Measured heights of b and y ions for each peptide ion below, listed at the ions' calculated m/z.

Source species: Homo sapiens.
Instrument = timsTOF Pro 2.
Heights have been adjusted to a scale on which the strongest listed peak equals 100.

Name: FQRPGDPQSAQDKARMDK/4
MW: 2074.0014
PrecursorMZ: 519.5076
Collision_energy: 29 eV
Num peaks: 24
276.134 52 b2
351.172 91 b6++
374.710 100 y6++
432.224 62 y7++
432.235 68 b3
463.728 60 b8++
529.288 39 b4
531.772 90 y9++
542.762 83 b10++
575.288 98 y10++
586.310 34 b5
620.318 63 y5
639.317 64 y11++
664.305 85 b12++
687.843 38 y12++
701.337 83 b6
748.413 50 y6
773.868 69 y14++
798.389 41 b7
863.440 41 y7
926.448 44 b8
991.499 42 y8
1013.480 35 b9
1062.536 21 y9

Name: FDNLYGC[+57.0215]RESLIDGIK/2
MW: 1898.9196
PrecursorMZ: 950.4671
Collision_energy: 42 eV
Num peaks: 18
317.218 100 y3
377.146 27 b3
432.245 36 y4
490.230 33 b4
545.329 40 y5
653.293 23 b5
658.413 31 y6
745.445 36 y7
870.345 41 b7
874.488 10 y8
1026.446 22 b8
1155.489 33 b9
1190.620 15 y10
1247.641 15 y11
1355.605 21 b11
1410.705 7 y12
1583.716 11 b13
1640.737 7 b14

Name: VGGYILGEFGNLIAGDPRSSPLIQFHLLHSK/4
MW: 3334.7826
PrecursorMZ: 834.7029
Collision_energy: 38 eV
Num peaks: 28
214.119 70 b3
371.204 15 y3
377.182 26 b4
490.266 41 b5
505.283 60 y8++
561.825 74 y9++
597.372 73 y5
603.350 100 b6
660.372 58 b7
734.431 42 y6
789.414 41 b8
880.502 83 y15++
881.499 79 y7
915.481 13 b18++
936.483 28 b9
938.015 75 y16++
966.526 33 y17++
993.504 47 b10
1002.045 84 y18++
1009.558 61 y8
1058.587 64 y19++
1115.129 34 y20++
1172.150 52 y21++
1200.661 38 y22++
1220.631 26 b12
1274.195 63 y23++
1367.227 28 y25++
1404.752 22 b14